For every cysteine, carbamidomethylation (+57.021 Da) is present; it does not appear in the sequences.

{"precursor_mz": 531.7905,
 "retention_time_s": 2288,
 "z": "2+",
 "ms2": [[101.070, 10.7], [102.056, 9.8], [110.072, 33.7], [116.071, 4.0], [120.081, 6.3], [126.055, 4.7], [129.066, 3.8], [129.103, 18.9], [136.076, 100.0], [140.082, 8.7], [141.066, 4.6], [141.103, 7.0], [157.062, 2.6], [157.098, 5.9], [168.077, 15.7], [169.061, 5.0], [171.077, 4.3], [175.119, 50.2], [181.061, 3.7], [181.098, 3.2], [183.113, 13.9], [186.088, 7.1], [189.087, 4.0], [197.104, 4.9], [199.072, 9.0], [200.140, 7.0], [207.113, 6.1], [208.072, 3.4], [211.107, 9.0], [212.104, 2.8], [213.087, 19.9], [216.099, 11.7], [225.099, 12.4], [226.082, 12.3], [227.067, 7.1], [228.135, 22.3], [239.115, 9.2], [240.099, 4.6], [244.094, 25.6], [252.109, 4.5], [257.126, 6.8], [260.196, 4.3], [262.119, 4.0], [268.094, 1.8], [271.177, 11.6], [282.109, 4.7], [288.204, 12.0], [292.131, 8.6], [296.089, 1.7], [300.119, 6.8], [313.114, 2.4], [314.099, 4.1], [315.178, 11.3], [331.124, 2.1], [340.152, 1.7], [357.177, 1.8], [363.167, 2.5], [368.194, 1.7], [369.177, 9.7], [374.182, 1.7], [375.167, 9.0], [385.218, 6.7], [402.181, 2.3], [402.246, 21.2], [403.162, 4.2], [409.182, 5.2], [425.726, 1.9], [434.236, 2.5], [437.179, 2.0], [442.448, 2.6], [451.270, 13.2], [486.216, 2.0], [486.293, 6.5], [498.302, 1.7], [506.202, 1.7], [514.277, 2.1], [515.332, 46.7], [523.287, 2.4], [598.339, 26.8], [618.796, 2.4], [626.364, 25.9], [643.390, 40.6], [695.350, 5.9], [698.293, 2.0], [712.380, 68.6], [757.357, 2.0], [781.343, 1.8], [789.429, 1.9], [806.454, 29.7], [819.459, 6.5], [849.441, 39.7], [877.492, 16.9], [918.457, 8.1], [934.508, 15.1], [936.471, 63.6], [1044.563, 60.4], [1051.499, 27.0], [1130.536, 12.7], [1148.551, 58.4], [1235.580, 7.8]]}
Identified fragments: 175.119 y1 +R; 288.204 y2 +L; 402.246 y3 +N; 515.332 y4 +I; 643.390 y5 +Q; 806.454 y6 +Y; 877.492 y7 +A; 934.508 y8 +G; 186.088 b2 +QG; 257.126 b3 +A; 271.177 y2-NH3; 385.218 y3-NH3; 498.302 y4-NH3; 626.364 y5-NH3; 789.429 y6-NH3; 168.077 b2-H2O; 169.061 b2-NH3; 239.115 b3-H2O; 240.099 b3-NH3; 402.181 b4-H2O; 403.162 b4-NH3; 101.070 a1; 292.131 GAY internal; 363.167 AYQ internal; 136.076 immonium Y
Rank 1: QGAYQINLR 99%
Chemical formula: C46H75N15O14; Theoretical neutral mass: 1061.5618 Da; Precursor error: +4.4 ppm; Explained intensity: 36%; Measured neutral mass: 1061.566 Da; Order not shown by the fragments: none
Further peaks fit a co-eluting peptide: INESPDSHNFYLR, 3+, precursor 531.26. Ions: 228.135 b2; 357.177 b3; 451.270 y3; 598.339 y4; 712.380 y5; 849.441 y6; 936.471 y7; 1051.499 y8; 1148.551 y9; 1235.580 y10

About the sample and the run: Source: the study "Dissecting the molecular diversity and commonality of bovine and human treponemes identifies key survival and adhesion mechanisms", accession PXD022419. Comparative genomics of bovine digital dermatitis treponemes, human treponemes and a bovine gastrointestinal treponeme, supported by shotgun proteomics of the sequenced strains grown in routine culture. Proteomes were used to confirm expression of genes unique to bovine strains, such as the phosphate utilisation cluster and the mannuronic acid sugar pathway. Enzyme used for proteolysis: trypsin. The mass spectrometer used for acquisition was Q Exactive.